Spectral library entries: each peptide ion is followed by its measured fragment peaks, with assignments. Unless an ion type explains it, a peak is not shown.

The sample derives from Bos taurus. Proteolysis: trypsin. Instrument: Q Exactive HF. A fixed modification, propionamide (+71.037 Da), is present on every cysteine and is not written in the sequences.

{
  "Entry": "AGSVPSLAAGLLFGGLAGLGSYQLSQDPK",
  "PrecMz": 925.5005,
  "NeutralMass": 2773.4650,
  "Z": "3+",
  "MZ": [198.088,216.098,242.150,244.165,287.171,297.155,315.165,359.195,574.284,683.359,687.365,798.402,815.419,978.490,1019.597,1037.593,1065.524,1122.540,1280.692,1292.646,1298.712,1363.677],
  "relInt": [225,162,100,929,114,324,187,146,388,102,265,123,165,237,110,194,289,999,141,515,202,207],
  "label": ["b3-H2O","b3","internal QL","y2","a4","b4-H2O","b4","y3","y5","b8","y6","y7-NH3","y7","y8","b12-H2O","b12","y9","y10","b15-H2O","y12","b15","y13"]
}
Assignment confidence: fairly high

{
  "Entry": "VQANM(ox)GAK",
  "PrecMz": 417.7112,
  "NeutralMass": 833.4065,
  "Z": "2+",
  "MZ": [72.081,84.045,84.081,87.056,101.071,129.102,130.086,147.113,200.139,211.108,228.134,275.170,390.142,422.205,543.288,607.286,671.348,718.320,735.341],
  "relInt": [999,64,71,74,29,112,38,61,43,133,183,42,33,47,169,274,27,46,42],
  "label": ["V immonium","Q-NH3 immonium","K-NH3 immonium","N immonium","Q immonium","y1-H2O","y1-NH3","y1","a2","b2-NH3","b2","y3","internal ANM(ox)G","y4","y6-CH4SO","y6","y7-CH4SO","y7-NH3","y7"]
}
Assignment confidence: high